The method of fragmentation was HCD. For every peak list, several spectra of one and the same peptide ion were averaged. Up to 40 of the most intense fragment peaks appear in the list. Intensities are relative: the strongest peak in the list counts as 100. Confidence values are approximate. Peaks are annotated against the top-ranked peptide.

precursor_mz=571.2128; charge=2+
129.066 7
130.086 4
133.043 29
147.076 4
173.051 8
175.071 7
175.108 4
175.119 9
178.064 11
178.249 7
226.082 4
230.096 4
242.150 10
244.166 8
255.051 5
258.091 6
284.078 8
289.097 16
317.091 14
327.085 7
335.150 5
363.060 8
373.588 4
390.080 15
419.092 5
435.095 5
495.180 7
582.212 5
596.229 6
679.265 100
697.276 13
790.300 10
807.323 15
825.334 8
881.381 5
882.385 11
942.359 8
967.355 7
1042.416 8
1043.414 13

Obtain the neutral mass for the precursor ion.
It comes to 1140.411 Da, via (m/z − 1.00728) × 2.

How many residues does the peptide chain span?
The peptide is 9 residues long.

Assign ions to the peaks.
y1 +R (175.119) | y2 +C(cam) (335.150) | y3 +C(cam) (495.180) | y4 +S (582.212) | y5 +P (679.265) | y6 +Q (807.323) | y7 +C(cam) (967.355) | b2 +SS (175.071) | y6-NH3 (790.300) | b3-H2O (317.091) | a2 (147.076) | int(C(cam)Q) (289.097) | C(cam) immonium (133.043)

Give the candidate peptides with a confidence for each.
SSC(cam)QPSC(cam)C(cam)R
Confidence: confident, 99%
Runners-up: none in contention